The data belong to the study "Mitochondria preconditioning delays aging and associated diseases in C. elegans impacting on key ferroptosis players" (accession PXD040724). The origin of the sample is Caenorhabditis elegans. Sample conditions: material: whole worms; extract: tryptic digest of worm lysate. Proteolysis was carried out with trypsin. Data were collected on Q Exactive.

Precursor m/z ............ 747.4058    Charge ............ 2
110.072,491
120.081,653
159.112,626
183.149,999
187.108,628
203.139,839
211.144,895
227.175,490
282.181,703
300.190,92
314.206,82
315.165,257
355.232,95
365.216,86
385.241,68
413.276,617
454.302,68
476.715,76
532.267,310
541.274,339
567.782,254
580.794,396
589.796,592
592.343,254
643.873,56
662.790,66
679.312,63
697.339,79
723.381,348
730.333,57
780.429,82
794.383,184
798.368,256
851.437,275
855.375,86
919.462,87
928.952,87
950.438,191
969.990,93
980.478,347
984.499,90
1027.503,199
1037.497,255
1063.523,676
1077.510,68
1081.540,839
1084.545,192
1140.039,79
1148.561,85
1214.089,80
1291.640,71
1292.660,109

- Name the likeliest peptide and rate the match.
  - LLEVHMQETPLAL	very high, 99%

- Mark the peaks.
  - 203.14: y(2)
- 413.28: y(4)
- 227.18: b(2)
- 592.34: b(5)
- 723.38: b(6)
- 851.44: b(7)
- 980.48: b(8)
- 1081.54: b(9)
- 541.27: b(9)++
- 589.80: b(10)++
- 1063.52: b(9)-H2O
- 532.27: b(9)-H2O++
- 580.79: b(10)-H2O++
- 183.15: int. PL-CO
- 211.14: int. PL
- 282.18: int. PLA
- 110.07: imm H